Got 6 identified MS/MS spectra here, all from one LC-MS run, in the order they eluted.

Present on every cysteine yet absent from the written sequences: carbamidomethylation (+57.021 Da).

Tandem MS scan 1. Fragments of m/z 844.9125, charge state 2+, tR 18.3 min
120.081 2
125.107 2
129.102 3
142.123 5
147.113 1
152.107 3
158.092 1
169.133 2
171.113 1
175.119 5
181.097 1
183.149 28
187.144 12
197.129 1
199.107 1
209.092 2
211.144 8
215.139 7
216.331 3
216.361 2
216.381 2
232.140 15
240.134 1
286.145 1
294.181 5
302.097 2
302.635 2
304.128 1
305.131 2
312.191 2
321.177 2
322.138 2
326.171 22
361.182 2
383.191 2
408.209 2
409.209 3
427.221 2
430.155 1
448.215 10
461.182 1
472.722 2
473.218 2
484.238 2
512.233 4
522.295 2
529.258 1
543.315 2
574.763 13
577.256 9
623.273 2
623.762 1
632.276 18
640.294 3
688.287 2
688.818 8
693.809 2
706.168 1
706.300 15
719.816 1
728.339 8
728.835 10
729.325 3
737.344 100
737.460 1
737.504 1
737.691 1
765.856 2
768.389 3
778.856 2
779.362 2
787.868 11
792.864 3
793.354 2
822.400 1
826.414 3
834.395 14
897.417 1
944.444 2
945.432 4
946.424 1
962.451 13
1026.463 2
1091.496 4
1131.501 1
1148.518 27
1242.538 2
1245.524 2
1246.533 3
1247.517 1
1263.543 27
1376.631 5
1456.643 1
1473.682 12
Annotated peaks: 737.344 is y13^2 | 183.149 is int(PI-CO) | 1263.543 is y11 | 1148.518 is y10 | 326.171 is int(PID) | 632.276 is y11^2 | 232.140 is y2 | 706.300 is y6 | 834.395 is y7 | 574.763 is y10^2 | 962.451 is y8 | 1473.682 is y13 | 187.144 is a2 | 787.868 is y14^2 | 448.215 is y4 | 728.835 is y13-H2O^2 isotope | 577.256 is y5 | 211.144 is int(PI) | 688.818 is y12^2 | 728.339 is y13-H2O^2 | 215.139 is b2 | 1376.631 is y12 | 175.119 is y1 | 294.181 is b3-H2O | 512.233 is int(PIDGE) | 1091.496 is y9 | 945.432 is y8-NH3 | 1246.533 is y11-H2O isotope | 640.294 is int(PIDGEQ) | 779.362 is y14-NH3^2 | 522.295 is b5-H2O | 944.444 is y8-H2O | 688.287 is y6-H2O | 383.191 is int(PIDG) | 1245.524 is y11-H2O | 361.182 is y3 | 427.221 is int(TPID) | 473.218 is y8-NH3^2 | 472.722 is y8-H2O^2 | 623.273 is y11-H2O^2 | 302.097 is int(DGE) | 778.856 is y14-H2O^2 | 312.191 is b3 | 1131.501 is y10-NH3 | 623.762 is y11-NH3^2 | 430.155 is int(DGEQ) | 199.107 is int(TP) | 158.092 is y1-NH3 | 171.113 is int(TP-CO) | 197.129 is b2-H2O | 1456.643 is y13-NH3 | 181.097 is int(TP-H2O)
Interpretation: LTPIDGEQKEESEGR via the M+1 peak (0.99)
PTMs: none | Explained intensity: 85% | Protein's organism: Echinococcus multilocularis | Precursor neutral mass: 1687.810 Da (M+1 peak) | Order not fixed by the main ion series: none

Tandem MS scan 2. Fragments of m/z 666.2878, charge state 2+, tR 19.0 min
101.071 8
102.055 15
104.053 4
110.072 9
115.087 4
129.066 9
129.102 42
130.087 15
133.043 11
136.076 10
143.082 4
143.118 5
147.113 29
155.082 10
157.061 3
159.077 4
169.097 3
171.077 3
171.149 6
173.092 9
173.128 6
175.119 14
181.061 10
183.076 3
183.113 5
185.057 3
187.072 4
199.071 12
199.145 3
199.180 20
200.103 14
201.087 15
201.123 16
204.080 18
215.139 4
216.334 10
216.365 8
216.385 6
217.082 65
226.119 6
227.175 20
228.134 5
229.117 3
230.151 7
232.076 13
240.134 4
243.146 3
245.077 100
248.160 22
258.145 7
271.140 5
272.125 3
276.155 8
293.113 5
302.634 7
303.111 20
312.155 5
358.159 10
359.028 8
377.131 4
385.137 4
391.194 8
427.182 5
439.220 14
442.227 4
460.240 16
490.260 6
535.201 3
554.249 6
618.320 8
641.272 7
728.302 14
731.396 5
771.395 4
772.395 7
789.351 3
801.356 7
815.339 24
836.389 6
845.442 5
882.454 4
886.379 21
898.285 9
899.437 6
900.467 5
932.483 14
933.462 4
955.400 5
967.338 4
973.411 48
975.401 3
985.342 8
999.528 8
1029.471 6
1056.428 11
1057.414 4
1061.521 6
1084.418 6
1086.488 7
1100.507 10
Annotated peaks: 245.077 is b2 | 217.082 is a2 | 973.411 is y9 | 129.102 is y1-H2O | 147.113 is y1 | 815.339 is y7 | 886.379 is y8 | 130.087 is y1-NH3 | 102.055 is immonium E | 728.302 is y6 | 439.220 is y3 | 136.076 is immonium Y | 358.159 is b3 | 276.155 is y2 | 1086.488 is y10 | 258.145 is y2-H2O | 641.272 is y5 | 554.249 is y4 | 955.400 is y9-H2O | 427.182 is b4-H2O | 377.131 is int(SSSD)
Interpretation: DEISASSSDYEK via the M+1 peak (0.99)
PTMs: none | Explained intensity: 43% | Protein's organism: Echinococcus multilocularis | Precursor neutral mass: 1330.561 Da (M+1 peak) | Order not fixed by the main ion series: D1-E2

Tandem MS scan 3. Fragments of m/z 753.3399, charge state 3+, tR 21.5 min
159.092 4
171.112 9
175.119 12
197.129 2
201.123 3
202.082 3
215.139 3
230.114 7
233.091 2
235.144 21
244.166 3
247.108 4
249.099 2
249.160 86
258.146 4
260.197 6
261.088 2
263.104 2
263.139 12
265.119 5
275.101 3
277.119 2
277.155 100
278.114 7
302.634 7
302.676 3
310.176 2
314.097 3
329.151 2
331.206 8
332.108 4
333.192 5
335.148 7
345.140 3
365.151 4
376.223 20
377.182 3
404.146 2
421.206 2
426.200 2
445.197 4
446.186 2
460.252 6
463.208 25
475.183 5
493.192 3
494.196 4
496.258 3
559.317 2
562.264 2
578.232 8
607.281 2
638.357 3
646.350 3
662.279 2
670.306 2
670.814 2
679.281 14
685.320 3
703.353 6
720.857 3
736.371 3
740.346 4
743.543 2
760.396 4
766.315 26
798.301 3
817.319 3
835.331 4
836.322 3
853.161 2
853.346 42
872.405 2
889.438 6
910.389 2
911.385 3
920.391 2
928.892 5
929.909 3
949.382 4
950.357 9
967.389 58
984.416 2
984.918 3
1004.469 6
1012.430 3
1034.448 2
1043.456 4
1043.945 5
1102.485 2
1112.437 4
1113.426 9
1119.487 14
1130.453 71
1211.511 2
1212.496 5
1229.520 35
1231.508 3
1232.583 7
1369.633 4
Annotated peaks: 1119.487 is y10 | 175.119 is y1 | 171.112 is b2 | 331.206 is y3 | 1232.583 is y11 | 1004.469 is y9 | 889.438 is y8 | 460.252 is y4 | 928.892 is y16^2 | 760.396 is y7 | 740.346 is y13-H2O^2 | 1369.633 is y12 | 1043.456 is y18^2 | 984.918 is y17-NH3^2 isotope | 646.350 is y6 | 685.320 is y12^2 | 244.166 is a3 | 1034.448 is y18-H2O^2 | 920.391 is y16-NH3^2 | 984.416 is y17-NH3^2 | 872.405 is y8-NH3 | 559.317 is y5
Interpretation: AVTQDEDQHIDDENSVEGVR via the M+2 peak (0.90)
PTMs: none | Explained intensity: 13% | Protein's organism: Echinococcus multilocularis | Precursor neutral mass: 2256.998 Da (M+2 peak) | Order not fixed by the main ion series: A1-V2, T3-Q4, D5-Q8, G18-V19

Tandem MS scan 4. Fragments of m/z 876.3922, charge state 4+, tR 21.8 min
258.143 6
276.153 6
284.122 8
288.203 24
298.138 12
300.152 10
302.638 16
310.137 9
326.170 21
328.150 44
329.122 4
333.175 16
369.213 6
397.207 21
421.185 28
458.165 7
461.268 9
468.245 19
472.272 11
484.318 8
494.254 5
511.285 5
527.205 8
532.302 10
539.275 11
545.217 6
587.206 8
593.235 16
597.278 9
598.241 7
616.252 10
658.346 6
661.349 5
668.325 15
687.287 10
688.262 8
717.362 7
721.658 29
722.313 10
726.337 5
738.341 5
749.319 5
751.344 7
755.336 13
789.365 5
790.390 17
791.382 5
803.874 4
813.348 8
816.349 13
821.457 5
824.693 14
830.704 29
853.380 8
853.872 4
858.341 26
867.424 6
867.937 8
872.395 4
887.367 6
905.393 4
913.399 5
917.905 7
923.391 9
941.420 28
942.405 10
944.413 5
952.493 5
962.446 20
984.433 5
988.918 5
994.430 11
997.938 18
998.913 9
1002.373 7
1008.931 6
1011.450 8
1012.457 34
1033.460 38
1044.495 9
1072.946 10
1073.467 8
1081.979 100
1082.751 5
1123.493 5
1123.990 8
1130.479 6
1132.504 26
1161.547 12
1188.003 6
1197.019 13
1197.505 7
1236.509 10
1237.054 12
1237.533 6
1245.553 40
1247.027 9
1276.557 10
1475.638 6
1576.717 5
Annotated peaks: 1081.979 is y20^2 | 328.150 is int(PET) | 1245.553 is y23^2 | 1033.460 is y10 | 1012.457 is b11 | 830.704 is y23^3 | 721.658 is y20^3 | 941.420 is b10 | 1132.504 is y21^2 | 326.170 is int(PEV) | 397.207 is b4 | 962.446 is y9 | 468.245 is b5 | 997.938 is y18^2 | 790.390 is y7 | 333.175 is y3 | 668.325 is b7 | 755.336 is y21^3 | 1197.019 is y22^2 | 1237.054 is y23-NH3^2 | 298.138 is b3 | 539.275 is b6 | 994.430 is b11-H2O | 300.152 is int(EVA) | 532.302 is y5 | 310.137 is int(PET-H2O) | 461.268 is y4 | 1073.467 is y20-NH3^2 | 1123.990 is y21-NH3^2 | 853.380 is y16^2 | 688.262 is int(PACEET) | 917.905 is y17^2 | 458.165 is int(PACE) | 369.213 is a4 | 276.153 is y2 | 1188.003 is y22-H2O^2 | 258.143 is y2-H2O | 1576.717 is y15 | 738.341 is y14^2 | 944.413 is y9-H2O | 661.349 is y6 | 1123.493 is y21-H2O^2 | 988.918 is y18-H2O^2 | 511.285 is a6
Interpretation: APEVAAETDGAPETPACEETAQDKAGDEEAKGEK via the M+1 peak (0.99)
PTMs: only the fixed ones | Explained intensity: 60% | Protein's organism: Echinococcus multilocularis | Precursor neutral mass: 3501.540 Da (M+1 peak) | Order not fixed by the main ion series: A1-E3, T8-G10, P15-A16, A21-K24, G26-D27, E33-K34

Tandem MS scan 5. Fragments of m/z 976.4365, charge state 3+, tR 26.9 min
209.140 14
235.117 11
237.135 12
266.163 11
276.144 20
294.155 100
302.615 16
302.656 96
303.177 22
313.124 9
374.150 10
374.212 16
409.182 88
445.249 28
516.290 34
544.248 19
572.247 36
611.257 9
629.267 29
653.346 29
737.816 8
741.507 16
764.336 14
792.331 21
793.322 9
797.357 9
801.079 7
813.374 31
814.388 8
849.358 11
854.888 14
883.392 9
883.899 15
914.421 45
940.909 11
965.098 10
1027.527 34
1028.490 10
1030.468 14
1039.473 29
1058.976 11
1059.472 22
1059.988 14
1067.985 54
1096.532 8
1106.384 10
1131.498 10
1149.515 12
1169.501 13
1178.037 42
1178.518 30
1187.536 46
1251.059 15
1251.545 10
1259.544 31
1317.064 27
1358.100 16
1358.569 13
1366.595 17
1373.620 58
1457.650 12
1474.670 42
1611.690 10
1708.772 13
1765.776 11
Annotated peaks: 294.155 is b3 | 409.182 is b4 | 1373.620 is y12 | 1067.985 is y20^2 | 1187.536 is y11 | 914.421 is y9 | 1474.670 is y13 | 1178.037 is y22^2 | 572.247 is b5 | 516.290 is y6 | 1027.527 is y10 | 813.374 is y8 | 1259.544 is y23^2 | 653.346 is y7 | 1039.473 is y19^2 | 629.267 is b6 | 445.249 is y5 | 1317.064 is y24^2 | 303.177 is y3 | 1059.472 is y20-NH3^2 | 792.331 is b7 | 276.144 is b3-H2O | 544.248 is a5 | 1366.595 is y25^2 | 1358.100 is y25-NH3^2 | 374.212 is y4 | 1251.059 is y23-NH3^2 | 883.899 is y16^2 isotope | 764.336 is a7 | 854.888 is y15^2 | 1030.468 is y19-H2O^2 | 209.140 is int(HV-CO) | 1169.501 is y22-NH3^2 | 1708.772 is y15 | 1149.515 is y21^2 | 237.135 is int(HV) | 1457.650 is y13-NH3 | 1765.776 is y16 | 1058.976 is y20-H2O^2 | 849.358 is b8 | 266.163 is a3 | 235.117 is int(PH) | 797.357 is y14-H2O^2 | 883.392 is y16^2 | 611.257 is b6-H2O
Interpretation: GHVDYGYGPTNGPHTWCLTCHAAAGAR via the M+1 peak (0.99)
PTMs: only the fixed ones | Explained intensity: 79% | Protein's organism: Echinococcus multilocularis | Precursor neutral mass: 2926.288 Da (M+1 peak) | Order not fixed by the main ion series: G1-H2, P9-N11, P13-H14, G25-R27

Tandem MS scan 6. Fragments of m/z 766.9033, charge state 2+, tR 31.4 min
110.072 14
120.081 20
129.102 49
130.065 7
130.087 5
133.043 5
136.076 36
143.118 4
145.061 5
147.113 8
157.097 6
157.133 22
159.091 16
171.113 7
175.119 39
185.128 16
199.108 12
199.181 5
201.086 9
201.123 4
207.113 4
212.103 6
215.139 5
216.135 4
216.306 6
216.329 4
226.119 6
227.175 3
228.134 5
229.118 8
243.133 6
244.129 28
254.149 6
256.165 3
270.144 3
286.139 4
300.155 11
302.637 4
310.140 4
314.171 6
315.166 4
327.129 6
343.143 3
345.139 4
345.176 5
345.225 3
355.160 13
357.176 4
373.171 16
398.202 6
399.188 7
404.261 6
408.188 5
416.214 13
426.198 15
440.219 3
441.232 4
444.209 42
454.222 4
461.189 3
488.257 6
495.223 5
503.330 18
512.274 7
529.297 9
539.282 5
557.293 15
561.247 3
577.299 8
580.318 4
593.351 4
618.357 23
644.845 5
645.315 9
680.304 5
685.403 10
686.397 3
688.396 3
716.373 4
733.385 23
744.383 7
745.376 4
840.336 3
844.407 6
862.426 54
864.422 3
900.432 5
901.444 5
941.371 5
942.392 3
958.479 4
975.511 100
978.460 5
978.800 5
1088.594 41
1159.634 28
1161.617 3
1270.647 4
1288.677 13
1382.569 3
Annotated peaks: 975.511 is y8 | 862.426 is y7 | 129.102 is int(GV-CO) | 444.209 is b5 | 1088.594 is y9 | 175.119 is y1 | 244.129 is b3 | 1159.634 is y10 | 733.385 is y6 | 618.357 is y5 | 157.133 is int(AI-CO) | 503.330 is y4 | 373.171 is b4 | 185.128 is int(AI) | 426.198 is b5-H2O | 557.293 is b6 | 355.160 is b4-H2O | 416.214 is a5 | 1288.677 is y11 | 300.155 is int(VEA) | 201.086 is int(EA) | 529.297 is a6 | 229.118 is int(VE) | 226.119 is b3-H2O | 314.171 is int(EAI) | 243.133 is int(IE) | 488.257 is y8^2 | 157.097 is int(GV) | 404.261 is y3 | 215.139 is int(IE-CO) | 539.282 is b6-H2O | 345.176 is a4 | 199.181 is int(II-CO) | 145.061 is b2 | 644.845 is y11^2 | 216.135 is a3 | 357.176 is int(GVEA) | 958.479 is y8-NH3 | 201.123 is int(VT) | 286.139 is int(GVE) | 580.318 is y10^2 | 227.175 is int(II)
Interpretation: SGVEAIIEDDVTKR via the M+1 peak (0.99)
PTMs: none | Explained intensity: 66% | Protein's organism: Echinococcus multilocularis | Precursor neutral mass: 1531.792 Da (M+1 peak) | Order not fixed by the main ion series: S1-G2, T12-K13

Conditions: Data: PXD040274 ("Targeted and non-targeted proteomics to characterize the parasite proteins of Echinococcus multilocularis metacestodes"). Sample from Echinococcus multilocularis. Recorded for this sample: material: metacestode vesicle tissue; method: nanoLC C18, Q Exactive, data-dependent label-free. Digestion was done with trypsin. Fragmentation used: HCD.